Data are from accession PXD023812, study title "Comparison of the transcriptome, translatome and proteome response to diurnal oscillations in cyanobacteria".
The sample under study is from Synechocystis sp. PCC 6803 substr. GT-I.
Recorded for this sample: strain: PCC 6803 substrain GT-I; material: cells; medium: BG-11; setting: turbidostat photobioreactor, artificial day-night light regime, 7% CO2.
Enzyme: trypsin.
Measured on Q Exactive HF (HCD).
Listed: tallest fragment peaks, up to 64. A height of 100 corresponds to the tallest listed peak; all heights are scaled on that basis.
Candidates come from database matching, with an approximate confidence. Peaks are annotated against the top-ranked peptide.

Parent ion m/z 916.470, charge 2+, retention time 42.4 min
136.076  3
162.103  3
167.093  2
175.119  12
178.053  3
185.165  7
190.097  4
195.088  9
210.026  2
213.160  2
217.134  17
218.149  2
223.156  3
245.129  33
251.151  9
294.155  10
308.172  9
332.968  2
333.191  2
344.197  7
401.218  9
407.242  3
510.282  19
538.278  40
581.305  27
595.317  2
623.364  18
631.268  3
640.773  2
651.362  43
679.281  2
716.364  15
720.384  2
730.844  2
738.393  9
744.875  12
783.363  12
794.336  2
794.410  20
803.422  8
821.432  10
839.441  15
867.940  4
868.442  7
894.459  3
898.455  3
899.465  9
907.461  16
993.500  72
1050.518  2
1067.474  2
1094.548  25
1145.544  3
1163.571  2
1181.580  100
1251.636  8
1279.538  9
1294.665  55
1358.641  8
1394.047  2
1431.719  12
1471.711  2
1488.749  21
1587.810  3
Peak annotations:
175.119,y1 +R
581.305,y5
783.363,y7 +SD
993.500,y9 +PI
1094.548,y10 +T
1181.580,y11 +S
1294.665,y12 +L
1431.719,y13 +H
716.364,y13^2+
1488.749,y14 +G
744.875,y14^2+
1587.810,y15 +V
794.410,y15^2+
867.940,y16^2+ +F
245.129,b2 +PF
344.197,b3 +V
401.218,b4 +G
538.278,b5 +H
651.362,b6 +L
738.393,b7 +S
839.441,b8 +T
1251.636,b12
1163.571,y11-18
1471.711,y14-17
720.384,b7-18
821.432,b8-18
217.134,a2
510.282,a5
623.364,a6
907.461,prec-18^2+
167.093,internal GH-28
195.088,internal GH
223.156,internal HL-28
251.151,internal HL
294.155,internal VGH
308.172,internal GHL
407.242,internal VGHL
868.442,y16^2+ M+1
Likeliest peptide: PFVGHLSTPISDSAFTR (very high, 99%)
Modified residues: none; Molecular formula: C83H126N22O25; Calculated mass: 1830.9264 Da; Matched intensity: 88%; Bond coverage: 11 of 16; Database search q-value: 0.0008; Organism: Synechocystis sp.; Termini: one end was not made by the enzyme